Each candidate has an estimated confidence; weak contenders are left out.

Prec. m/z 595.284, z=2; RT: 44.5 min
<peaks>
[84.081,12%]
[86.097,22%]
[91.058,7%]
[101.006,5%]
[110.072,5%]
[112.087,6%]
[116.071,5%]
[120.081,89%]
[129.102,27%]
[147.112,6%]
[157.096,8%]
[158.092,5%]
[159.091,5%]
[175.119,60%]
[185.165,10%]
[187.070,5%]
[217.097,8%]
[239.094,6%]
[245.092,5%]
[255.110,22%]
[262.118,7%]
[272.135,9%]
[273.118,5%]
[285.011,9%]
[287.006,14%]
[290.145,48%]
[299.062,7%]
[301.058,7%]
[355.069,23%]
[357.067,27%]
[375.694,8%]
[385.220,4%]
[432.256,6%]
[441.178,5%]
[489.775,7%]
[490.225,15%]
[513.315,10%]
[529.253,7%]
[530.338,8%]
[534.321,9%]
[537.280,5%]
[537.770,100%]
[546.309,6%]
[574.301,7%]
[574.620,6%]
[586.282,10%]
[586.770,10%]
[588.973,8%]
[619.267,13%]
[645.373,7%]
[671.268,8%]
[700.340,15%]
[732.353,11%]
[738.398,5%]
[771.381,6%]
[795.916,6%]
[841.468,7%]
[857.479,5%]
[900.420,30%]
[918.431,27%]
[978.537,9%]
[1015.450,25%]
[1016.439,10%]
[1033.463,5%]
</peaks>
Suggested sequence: DRWIEAEDR (firm, 99%)
Modifications: none
Monoisotopic mass: 1188.5523 Da
Matched intensity: 50%
Bonds covered: 8 of 8
Protein: Oligoendopeptidase F (BATR1942_14395, A0ABN3ZHZ2)
Protein positions: 340-348
Protein's organism: Bacillus atrophaeus
Neutral mass: 1188.553 Da
Labelled peaks:
  175.119 y1
  290.145 y2
  490.225 y4
  619.267 y5
  732.353 y6
  918.431 y7
  537.770 y8 2+
  272.135 b2
  700.340 b5
  771.381 b6
  900.420 b7
  1015.450 b8
  158.092 y1-NH3
  273.118 y2-NH3
  529.253 y8-NH3 2+
  255.110 b2-NH3
  586.282 prec-H2O 2+
  586.770 prec-NH3 2+
  86.097 L/I immonium
  112.087 R-NH3 immonium
  159.091 W immonium

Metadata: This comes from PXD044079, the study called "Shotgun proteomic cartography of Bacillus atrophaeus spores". The sample comes from Bacillus atrophaeus ATCC 9372. Experimental condition: strain: ATCC 9372; material: spores; extract: SDS-PAGE single band, trypsin digest. Proteolysis was carried out with trypsin. Spectra from Q Exactive HF.